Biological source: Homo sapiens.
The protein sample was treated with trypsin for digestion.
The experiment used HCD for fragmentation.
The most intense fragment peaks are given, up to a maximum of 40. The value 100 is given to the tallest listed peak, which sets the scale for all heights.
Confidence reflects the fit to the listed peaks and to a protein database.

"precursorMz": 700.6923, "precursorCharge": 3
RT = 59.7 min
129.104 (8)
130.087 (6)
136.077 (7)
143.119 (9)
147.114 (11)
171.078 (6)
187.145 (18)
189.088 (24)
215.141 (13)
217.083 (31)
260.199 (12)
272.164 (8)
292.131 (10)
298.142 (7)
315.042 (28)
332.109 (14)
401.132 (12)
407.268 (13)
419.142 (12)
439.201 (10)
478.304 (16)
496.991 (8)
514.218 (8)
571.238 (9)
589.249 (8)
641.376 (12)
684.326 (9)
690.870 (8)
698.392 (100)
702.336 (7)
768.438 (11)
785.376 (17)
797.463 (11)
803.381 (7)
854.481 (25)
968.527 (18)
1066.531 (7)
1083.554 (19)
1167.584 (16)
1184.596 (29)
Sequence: SEDSLGLTITDNGVGYAFIK [near certain, 99%]
Modifications: none
Elemental formula: C93H146N22O33
Theoretical neutral mass: 2099.0423 Da
Explained intensity: 89%
Bond coverage: 17 of 19
Source protein: PDZ domain-containing protein GIPC2 (GIPC2, Q8TF65)
Taxon: Homo sapiens
Order not shown by the fragments: S1-E2, L5-G6
Assignments:
- 129.104: y1-H2O+
- 130.087: y1-NH3+
- 136.077: imm. Y
- 147.114: y1+
- 187.145: LT-CO internal
- 189.088: a2+
- 215.141: LT internal
- 217.083: b2+
- 260.199: y2+
- 272.164: GLT internal
- 292.131: GYA internal
- 332.109: b3+
- 401.132: b4-H2O+
- 407.268: y3+
- 419.142: b4+
- 439.201: GYAF internal
- 478.304: y4+
- 514.218: b5-H2O+
- 571.238: b6-H2O+
- 589.249: b6+
- 641.376: y5+
- 684.326: b7-H2O+
- 690.870: y13-H2O++
- 698.392: y6+
- 702.336: b7+
- 785.376: b8-H2O+
- 797.463: y7+
- 803.381: b8+
- 854.481: y8+
- 968.527: y9+
- 1066.531: y10-NH3+
- 1083.554: y10+
- 1167.584: y11-NH3+
- 1184.596: y11+